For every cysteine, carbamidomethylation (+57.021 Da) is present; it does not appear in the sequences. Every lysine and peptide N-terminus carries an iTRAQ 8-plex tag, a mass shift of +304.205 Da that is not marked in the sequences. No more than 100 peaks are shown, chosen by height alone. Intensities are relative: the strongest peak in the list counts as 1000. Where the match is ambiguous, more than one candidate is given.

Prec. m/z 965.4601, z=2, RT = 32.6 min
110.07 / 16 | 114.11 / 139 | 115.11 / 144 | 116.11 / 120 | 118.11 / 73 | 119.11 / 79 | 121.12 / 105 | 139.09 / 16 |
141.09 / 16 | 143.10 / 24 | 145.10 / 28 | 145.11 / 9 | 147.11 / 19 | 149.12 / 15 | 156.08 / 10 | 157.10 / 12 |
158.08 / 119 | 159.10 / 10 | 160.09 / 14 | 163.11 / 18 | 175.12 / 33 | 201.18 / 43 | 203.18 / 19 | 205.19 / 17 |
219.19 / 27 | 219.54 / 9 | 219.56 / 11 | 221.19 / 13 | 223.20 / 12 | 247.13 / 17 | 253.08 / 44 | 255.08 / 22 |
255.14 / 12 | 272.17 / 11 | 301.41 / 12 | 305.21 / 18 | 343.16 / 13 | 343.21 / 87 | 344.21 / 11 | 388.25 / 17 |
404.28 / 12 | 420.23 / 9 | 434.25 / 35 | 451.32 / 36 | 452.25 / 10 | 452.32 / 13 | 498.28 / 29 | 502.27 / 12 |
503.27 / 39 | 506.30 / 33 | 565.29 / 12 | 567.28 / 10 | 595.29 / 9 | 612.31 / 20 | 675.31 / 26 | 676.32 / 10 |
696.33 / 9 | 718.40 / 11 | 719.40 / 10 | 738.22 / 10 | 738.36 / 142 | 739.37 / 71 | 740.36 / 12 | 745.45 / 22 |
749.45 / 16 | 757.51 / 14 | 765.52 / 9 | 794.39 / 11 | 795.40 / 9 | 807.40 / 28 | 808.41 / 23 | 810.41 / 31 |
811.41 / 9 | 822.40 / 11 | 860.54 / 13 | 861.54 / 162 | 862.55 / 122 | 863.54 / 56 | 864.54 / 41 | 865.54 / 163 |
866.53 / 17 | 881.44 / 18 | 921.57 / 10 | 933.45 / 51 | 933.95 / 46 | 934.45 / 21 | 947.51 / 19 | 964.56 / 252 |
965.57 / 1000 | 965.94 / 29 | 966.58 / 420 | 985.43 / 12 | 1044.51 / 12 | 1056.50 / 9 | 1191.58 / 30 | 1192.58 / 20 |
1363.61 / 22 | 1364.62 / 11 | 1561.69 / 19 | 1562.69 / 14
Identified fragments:
175.12  y1 +R
272.17  y2 +P
343.21  y3 +A
612.31  y6 +PGD
810.41  y8 +PT
881.44  y9 +A
1044.51  y10 +Y
1191.58  y11 +F
1363.61  y13 +GD
452.25  b1 +M[Oxidation]
567.28  b2 +D
255.14  y2-NH3
595.29  y6-NH3
696.33  y7-NH3
503.27  b2-CH4SO
1056.50  b7-CH4SO
933.45  precursor-CH4SO++
114.11  reporter ion
115.11  reporter ion
116.11  reporter ion
118.11  reporter ion
119.11  reporter ion
121.12  reporter ion
344.21  y3 isotope
811.41  y8 isotope
933.95  precursor-CH4SO++ isotope
934.45  precursor-CH4SO++ 2nd isotope
1192.58  y11 isotope
1364.62  y13 isotope
Candidate: M[Oxidation]DGDFYAPTPGDAPR [high, 90%]
Elemental formula: C77[13C]7H124N21[15N]O28S | Theoretical neutral mass: 1928.8881 Da | Precursor error: +9.1 ppm | Backbone bonds with an ion: 10 of 14 | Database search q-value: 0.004 | Order not shown by the fragments: G3-D4, P8-T9, P10-D12

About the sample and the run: Origin (species): Penaeus vannamei. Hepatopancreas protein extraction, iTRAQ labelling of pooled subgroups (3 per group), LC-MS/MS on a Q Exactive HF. Sample details: material: hepatopancreas; treatment: white spot syndrome virus infection; time: 12 h post infection. Protease used: trypsin. These spectra were measured on Q Exactive HF.